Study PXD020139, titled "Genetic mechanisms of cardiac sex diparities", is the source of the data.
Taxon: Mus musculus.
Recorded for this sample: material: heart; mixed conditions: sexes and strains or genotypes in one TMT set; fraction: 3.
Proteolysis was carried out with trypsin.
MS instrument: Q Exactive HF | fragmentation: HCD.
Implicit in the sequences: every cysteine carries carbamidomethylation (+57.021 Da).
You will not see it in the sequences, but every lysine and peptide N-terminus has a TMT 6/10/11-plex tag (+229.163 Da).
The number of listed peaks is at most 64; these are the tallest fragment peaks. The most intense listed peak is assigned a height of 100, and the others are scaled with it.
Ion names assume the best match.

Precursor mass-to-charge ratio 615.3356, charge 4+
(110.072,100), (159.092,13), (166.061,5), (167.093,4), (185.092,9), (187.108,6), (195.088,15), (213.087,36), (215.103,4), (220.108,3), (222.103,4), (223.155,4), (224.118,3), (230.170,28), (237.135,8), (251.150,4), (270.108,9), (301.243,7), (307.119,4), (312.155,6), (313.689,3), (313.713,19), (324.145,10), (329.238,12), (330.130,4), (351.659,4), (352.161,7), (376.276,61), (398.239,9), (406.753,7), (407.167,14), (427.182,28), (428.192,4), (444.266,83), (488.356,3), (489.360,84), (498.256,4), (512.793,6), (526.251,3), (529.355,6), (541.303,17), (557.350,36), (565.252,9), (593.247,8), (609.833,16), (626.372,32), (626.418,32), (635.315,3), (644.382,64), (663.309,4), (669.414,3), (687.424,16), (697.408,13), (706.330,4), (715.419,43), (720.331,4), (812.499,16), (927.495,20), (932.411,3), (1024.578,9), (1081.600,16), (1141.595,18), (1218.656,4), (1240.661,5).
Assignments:
- y1 +K, 376.28
- y2 +L, 489.36
- y3 +H, 626.42
- y3(2+), 313.71
- y4 +W, 812.50
- y4(2+), 406.75
- y6 +PD, 1024.58
- y6(2+), 512.79
- y7 +G, 1081.60
- y7(2+), 541.30
- y8 +H, 1218.66
- y8(2+), 609.83
- b1 +V, 329.24
- b2 +D, 444.27
- b3 +I, 557.35
- b4 +S, 644.38
- b5 +A, 715.42
- b7 +PD, 927.50
- b9 +VD, 1141.60
- b10 +V, 1240.66
- y4-17(2+), 398.24
- b4-18, 626.37
- b5-18, 697.41
- a1, 301.24
- a3, 529.36
- a5, 687.42
- internal-HG-28, 167.09
- internal-PD-28, 185.09
- internal-DV-28, 187.11
- internal-HG, 195.09
- internal-PD, 213.09
- internal-DV, 215.10
- internal-HL-28, 223.16
- internal-VH, 237.14
- internal-HL, 251.15
- internal-GPD, 270.11
- internal-PDV, 312.16
- internal-WH, 324.15
- internal-DVD, 330.13
- internal-DVH, 352.16
- internal-HGPD, 407.17
- internal-PDVD, 427.18
- internal-PDVDV, 526.25
- internal-PDVDVH, 663.31
- imm(H), 110.07
- imm(W), 159.09
- tag ion, 230.17
What it could be: {"VDISAPDVDVHGPDWHLK": 0.99}
Modified residues: only the fixed ones
Molecular formula: C106[13C]8H174N26[15N]2O32
Precursor mass error: +3.0 ppm
Bond coverage: 14 of 17
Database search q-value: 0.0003
Protein's organism: Mus musculus
Measured neutral mass: 2457.313 Da
Residues whose order the peaks leave open: P6-D7, V8-D9, P13-D14